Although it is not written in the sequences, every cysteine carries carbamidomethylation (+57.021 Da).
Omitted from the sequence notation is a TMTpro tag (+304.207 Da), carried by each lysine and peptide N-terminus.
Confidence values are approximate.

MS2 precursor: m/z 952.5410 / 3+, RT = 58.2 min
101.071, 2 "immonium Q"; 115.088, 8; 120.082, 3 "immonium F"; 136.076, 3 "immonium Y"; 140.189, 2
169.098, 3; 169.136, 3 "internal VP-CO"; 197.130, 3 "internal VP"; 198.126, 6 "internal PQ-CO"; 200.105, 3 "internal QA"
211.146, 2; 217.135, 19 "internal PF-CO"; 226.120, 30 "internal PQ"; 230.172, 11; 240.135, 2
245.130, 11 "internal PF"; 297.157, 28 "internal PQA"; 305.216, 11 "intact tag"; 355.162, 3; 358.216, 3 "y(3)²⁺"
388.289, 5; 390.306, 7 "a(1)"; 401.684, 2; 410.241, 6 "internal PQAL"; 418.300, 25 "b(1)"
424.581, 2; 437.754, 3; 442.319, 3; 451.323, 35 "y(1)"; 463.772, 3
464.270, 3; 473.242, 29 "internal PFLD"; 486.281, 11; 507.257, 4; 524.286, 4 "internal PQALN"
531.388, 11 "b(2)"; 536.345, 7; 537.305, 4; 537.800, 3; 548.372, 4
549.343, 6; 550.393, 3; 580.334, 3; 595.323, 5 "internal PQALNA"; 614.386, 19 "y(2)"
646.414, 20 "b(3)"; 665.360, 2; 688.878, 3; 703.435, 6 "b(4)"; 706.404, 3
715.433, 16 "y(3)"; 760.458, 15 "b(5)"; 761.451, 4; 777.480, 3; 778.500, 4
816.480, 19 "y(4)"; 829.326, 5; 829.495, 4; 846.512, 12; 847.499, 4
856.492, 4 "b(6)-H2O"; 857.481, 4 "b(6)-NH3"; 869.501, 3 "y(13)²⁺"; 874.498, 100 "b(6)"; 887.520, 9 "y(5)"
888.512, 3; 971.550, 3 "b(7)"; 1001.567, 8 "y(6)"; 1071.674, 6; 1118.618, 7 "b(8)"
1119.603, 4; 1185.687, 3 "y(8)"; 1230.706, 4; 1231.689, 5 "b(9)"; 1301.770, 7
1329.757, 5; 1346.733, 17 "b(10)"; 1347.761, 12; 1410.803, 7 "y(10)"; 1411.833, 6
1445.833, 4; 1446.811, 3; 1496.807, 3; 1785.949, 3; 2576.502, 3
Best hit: ILDGGNPFLDVPQALNATTYK
Probability: 90%
Alternative assignments: none close
Share of listed intensity explained: 71%; Backbone bonds with an ion: 18 of 20; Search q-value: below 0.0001; Species: Mus musculus; Neutral mass: 2854.601 Da

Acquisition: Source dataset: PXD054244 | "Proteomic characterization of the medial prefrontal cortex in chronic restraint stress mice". Species: Mus musculus. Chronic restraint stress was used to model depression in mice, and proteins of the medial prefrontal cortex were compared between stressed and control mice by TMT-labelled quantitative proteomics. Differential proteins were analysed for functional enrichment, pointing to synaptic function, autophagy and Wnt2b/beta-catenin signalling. Digestion enzyme: trypsin. Acquired on Orbitrap Fusion Lumos.